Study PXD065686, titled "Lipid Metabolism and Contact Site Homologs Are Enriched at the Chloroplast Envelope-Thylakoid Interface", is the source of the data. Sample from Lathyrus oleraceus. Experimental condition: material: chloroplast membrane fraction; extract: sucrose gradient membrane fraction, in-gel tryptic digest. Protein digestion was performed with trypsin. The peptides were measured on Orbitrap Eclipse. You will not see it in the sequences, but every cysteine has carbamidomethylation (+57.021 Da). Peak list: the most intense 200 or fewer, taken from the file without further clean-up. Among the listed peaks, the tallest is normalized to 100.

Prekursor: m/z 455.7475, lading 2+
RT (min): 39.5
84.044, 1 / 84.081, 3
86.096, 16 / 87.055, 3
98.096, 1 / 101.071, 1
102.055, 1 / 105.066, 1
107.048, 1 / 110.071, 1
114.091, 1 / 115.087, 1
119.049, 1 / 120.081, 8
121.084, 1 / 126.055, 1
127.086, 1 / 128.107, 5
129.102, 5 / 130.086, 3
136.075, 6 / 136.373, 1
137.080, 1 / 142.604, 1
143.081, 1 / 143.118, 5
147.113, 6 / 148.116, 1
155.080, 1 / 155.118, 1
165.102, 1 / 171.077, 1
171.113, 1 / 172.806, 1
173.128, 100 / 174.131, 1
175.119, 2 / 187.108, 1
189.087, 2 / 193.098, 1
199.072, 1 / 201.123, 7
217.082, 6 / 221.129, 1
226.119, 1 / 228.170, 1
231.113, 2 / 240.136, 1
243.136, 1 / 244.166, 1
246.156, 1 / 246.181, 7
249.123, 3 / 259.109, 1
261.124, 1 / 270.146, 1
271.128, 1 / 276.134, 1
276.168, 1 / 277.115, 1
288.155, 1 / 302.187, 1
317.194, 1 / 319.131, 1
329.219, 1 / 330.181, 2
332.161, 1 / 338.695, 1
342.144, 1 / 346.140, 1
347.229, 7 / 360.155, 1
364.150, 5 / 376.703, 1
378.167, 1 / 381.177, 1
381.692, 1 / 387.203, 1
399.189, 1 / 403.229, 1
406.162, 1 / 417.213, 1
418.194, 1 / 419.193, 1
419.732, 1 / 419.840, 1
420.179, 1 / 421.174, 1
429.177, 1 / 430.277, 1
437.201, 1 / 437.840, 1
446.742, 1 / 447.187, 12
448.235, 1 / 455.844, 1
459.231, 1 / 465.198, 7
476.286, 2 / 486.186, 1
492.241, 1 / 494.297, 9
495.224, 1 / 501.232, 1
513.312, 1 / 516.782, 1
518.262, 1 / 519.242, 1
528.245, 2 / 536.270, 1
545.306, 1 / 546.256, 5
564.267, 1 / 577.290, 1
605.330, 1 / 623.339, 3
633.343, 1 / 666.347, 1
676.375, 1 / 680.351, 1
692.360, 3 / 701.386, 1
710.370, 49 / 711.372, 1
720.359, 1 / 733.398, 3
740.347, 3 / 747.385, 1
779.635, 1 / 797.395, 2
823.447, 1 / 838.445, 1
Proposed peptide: SISEFTVK (almost certain)
Mods: none
Chemical formula: C41H67N9O14
Theoretical neutral mass: 909.4807 Da
Mass error: -0.3 ppm
Explained intensity: 76%
Observed mass: 909.480 Da
Ion assignments: 84.044 is imm E-H2O | 84.081 is imm K-NH3 | 86.096 is imm L/I | 102.055 is imm E | 120.081 is imm F | 121.084 is imm F isotope | 129.102 is y1-H2O | 130.086 is y1-NH3 | 147.113 is y1 | 148.116 is y1 isotope | 173.128 is a2 | 174.131 is a2 isotope | 189.087 is int. SE-CO | 199.072 is int. SE-H2O | 201.123 is b2 | 217.082 is int. SE | 221.129 is int. FT-CO | 228.170 is y2-H2O | 231.113 is int. FT-H2O | 246.181 is y2 | 249.123 is int. FT | 270.146 is b3-H2O | 288.155 is b3 | 329.219 is y3-H2O | 346.140 is int. SEF-H2O | 347.229 is y3 | 360.155 is int. EFT-H2O | 364.150 is int. SEF | 378.167 is int. EFT | 399.189 is b4-H2O | 403.229 is y7-H2O 2+ | 446.742 is precursor-H2O 2+ | 465.198 is int. SEFT | 476.286 is y4-H2O | 494.297 is y4 | 536.270 is a5 | 546.256 is b5-H2O | 564.267 is b5 | 605.330 is y5-H2O | 623.339 is y5 | 692.360 is y6-H2O | 710.370 is y6 | 711.372 is y6 isotope